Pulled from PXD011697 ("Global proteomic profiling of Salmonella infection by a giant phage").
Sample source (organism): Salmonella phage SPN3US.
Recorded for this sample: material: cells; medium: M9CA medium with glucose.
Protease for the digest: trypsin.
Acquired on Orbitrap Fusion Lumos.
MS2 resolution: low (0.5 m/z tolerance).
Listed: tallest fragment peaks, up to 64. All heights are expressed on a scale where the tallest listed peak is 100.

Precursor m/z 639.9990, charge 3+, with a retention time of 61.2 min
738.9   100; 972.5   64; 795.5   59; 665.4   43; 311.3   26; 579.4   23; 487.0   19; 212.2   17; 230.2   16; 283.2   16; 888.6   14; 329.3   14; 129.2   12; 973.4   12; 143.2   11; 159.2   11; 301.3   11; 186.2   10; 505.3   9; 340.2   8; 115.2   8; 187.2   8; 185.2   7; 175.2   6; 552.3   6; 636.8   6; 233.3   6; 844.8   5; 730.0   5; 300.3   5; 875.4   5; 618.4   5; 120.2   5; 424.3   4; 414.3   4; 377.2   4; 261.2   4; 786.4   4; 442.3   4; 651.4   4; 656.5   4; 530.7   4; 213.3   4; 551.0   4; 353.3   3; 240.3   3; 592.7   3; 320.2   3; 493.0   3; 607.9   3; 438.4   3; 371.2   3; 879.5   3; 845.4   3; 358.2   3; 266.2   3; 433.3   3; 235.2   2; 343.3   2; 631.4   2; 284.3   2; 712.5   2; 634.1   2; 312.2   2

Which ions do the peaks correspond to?
- 175.2: y1
- 552.3: y4
- 651.4: y5
- 875.4: y7
- 972.5: y8
- 551.0: y9^2+
- 579.4: y10^2+
- 636.8: y11^2+
- 665.4: y12^2+
- 738.9: y13^2+
- 795.5: y14^2+
- 888.6: y16^2+
- 143.2: b2
- 230.2: b3
- 329.3: b4
- 442.3: b5
- 433.3: y3-H2O
- 212.2: b3-H2O
- 311.3: b4-H2O
- 424.3: b5-H2O
- 115.2: a2
- 301.3: a4
- 414.3: a5
- 487.0: y8^2+ or y13-H2O^3+
- 120.2: F immonium
- 973.4: y8 isotope

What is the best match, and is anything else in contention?
1. AASVIFGDGKPHSVTFER - very high, 99%

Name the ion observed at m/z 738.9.
m/z: 738.9 | Ion: y13^2+ | Description: the last 13 residues (FGDGKPHSVTFER), charge 2+

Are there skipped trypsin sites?
No missed sites.